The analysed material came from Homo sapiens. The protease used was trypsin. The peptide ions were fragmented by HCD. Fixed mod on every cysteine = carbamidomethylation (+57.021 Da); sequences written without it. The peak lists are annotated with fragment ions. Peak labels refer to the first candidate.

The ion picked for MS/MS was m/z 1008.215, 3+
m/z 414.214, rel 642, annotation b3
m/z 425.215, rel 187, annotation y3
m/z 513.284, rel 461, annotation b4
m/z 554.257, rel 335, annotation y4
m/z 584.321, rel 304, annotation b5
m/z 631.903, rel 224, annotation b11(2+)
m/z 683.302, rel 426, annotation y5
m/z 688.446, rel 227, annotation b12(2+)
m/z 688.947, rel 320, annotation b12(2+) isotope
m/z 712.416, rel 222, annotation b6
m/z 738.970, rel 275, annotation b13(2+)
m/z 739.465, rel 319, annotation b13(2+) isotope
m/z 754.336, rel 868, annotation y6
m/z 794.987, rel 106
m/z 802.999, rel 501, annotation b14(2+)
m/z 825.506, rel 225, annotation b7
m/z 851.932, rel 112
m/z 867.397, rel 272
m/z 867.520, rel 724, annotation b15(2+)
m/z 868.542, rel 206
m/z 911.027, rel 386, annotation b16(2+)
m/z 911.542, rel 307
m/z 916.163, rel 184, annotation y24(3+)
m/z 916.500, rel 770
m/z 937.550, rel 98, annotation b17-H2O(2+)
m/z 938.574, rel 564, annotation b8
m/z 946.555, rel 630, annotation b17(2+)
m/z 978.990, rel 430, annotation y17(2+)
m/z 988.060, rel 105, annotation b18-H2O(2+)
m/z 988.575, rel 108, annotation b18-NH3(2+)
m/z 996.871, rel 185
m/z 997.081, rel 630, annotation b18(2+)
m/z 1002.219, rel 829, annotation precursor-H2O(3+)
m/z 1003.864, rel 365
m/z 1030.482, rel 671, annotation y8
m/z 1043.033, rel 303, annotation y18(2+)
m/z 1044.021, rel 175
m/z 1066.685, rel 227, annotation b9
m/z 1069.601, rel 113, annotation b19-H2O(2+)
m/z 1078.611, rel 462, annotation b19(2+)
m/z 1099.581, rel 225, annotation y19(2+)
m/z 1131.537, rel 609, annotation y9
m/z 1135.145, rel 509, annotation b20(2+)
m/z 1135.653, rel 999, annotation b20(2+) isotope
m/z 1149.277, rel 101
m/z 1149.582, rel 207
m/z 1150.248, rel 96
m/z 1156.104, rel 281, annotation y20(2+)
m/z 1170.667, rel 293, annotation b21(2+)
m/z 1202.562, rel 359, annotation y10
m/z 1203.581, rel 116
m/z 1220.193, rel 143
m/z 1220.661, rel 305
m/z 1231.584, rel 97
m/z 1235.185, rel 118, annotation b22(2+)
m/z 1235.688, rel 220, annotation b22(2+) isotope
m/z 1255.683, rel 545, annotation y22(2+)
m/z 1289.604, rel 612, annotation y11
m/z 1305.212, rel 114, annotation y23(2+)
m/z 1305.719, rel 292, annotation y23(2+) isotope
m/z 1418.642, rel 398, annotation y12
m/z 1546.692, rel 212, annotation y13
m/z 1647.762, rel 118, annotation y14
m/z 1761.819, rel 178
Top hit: YIHVAKIIKPVLTQESATYIAEEYSR 99%
Modifications: none; Molecular formula: C139H220N34O41; Theoretical neutral mass: 3021.6175 Da; Matched intensity: 83%; Backbone bonds with an ion: 21 of 25; Protein match: DNA replication licensing factor MCM3 (MCM3, P25205); Organism: Homo sapiens; Precursor neutral mass: 3021.623 Da; Residues whose order the peaks leave open: Y1-I2, P10-V11, Y24-R26